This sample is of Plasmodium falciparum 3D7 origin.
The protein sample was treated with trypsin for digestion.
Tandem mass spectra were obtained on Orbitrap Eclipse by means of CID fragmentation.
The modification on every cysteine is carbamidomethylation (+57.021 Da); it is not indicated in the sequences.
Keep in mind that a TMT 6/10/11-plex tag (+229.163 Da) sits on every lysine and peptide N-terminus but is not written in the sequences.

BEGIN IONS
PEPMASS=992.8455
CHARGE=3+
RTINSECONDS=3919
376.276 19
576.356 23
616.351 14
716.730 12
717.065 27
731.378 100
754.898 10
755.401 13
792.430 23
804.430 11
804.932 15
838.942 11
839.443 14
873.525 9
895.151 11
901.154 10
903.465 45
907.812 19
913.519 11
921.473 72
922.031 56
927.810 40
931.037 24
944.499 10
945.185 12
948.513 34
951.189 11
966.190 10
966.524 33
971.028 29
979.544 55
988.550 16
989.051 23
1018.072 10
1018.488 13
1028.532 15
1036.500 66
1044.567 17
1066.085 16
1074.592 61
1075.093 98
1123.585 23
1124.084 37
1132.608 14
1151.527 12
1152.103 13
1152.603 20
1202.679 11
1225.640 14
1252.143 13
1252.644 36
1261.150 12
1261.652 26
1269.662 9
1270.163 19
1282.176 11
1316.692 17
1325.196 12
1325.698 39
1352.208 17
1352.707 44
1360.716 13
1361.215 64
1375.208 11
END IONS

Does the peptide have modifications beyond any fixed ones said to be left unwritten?
Yes. Modification(s): phosphorylation on S8.

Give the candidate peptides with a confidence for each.
SLGEDNKS[Phospho]VKDDESEAEK [0.99]

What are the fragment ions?
| m/z | ion |
|---|---|
| 376.276 | y1 |
| 576.356 | y3 |
| 616.351 | b4 |
| 731.378 | b5 |
| 754.898 | y9(2+) |
| 755.401 | y9(2+) isotope |
| 792.430 | y5 |
| 804.430 | y10(2+) |
| 804.932 | y10(2+) isotope |
| 838.942 | y11-H3PO4(2+) |
| 839.443 | y11-H3PO4(2+) isotope |
| 903.465 | y6-H2O |
| 921.473 | y6 |
| 922.031 | b11-H3PO4(2+) |
| 971.028 | b11(2+) |
| 979.544 | b12-H3PO4(2+) |
| 1018.488 | y7-H2O |
| 1028.532 | b12(2+) |
| 1036.500 | y7 |
| 1074.592 | y13-H3PO4(2+) |
| 1075.093 | y13-H3PO4(2+) isotope |
| 1123.585 | y13(2+) |
| 1124.084 | y13(2+) isotope |
| 1151.527 | y8 |
| 1152.103 | b15-H3PO4(2+) |
| 1152.603 | b15-H3PO4(2+) isotope |
| 1202.679 | b7 |
| 1252.143 | b17-H3PO4(2+) |
| 1252.644 | b17-H3PO4(2+) isotope |

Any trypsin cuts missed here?
2, located after K7 and K10.

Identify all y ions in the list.
y1, y3, y5, y6, y7, y8, y9, y10 and y13.

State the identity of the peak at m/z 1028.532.
The annotation at m/z 1028.532 is b12(2+), which stands for the first 12 residues (SLGEDNKSVKDD), charge 2+.